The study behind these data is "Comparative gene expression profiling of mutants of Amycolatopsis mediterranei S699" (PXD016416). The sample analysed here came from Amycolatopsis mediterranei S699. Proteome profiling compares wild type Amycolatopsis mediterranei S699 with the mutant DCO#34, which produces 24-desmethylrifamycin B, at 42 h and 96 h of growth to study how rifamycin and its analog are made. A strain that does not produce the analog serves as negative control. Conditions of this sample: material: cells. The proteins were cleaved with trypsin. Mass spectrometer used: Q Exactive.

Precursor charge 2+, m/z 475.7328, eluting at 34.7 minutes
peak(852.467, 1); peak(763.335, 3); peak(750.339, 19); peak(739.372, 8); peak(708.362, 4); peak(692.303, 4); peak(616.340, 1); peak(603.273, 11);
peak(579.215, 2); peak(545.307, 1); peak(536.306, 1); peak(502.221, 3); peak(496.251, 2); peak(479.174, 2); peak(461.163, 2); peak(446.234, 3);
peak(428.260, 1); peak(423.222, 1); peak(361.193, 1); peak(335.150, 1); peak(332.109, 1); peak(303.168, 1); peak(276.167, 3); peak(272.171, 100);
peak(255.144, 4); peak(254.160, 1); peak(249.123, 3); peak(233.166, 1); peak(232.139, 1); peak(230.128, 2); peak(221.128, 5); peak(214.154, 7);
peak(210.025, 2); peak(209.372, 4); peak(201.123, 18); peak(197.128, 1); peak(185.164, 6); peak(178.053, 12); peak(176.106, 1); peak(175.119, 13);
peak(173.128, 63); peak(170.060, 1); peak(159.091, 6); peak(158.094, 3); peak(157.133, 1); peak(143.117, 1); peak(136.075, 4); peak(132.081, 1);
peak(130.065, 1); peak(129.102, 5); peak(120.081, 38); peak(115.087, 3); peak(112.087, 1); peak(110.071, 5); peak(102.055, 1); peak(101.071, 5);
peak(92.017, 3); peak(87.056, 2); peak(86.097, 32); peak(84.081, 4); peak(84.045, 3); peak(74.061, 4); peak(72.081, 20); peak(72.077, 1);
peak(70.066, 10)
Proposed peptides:
#1 SLFTDDPR [very strong]
Modified residues: none
Molecular formula: C41H63N11O15
Calculated mass: 949.4505 Da
Precursor error: +0.6 ppm
Matched intensity: 70%
Order not fixed by the main ion series: S1-L2
Peak labels:
272.171 y2+
173.128 a2+
120.081 F immonium
86.097 L/I immonium
750.339 y6+
201.123 b2+
175.119 y1+
603.273 y5+
70.066 P immonium
221.128 internal FT-CO
74.061 T immonium
255.144 y2-NH3+
249.123 internal FT
502.221 y4+
158.094 y1-NH3+
479.174 internal FTDD
112.087 R-NH3 immonium
254.160 y2-H2O+
332.109 internal TDD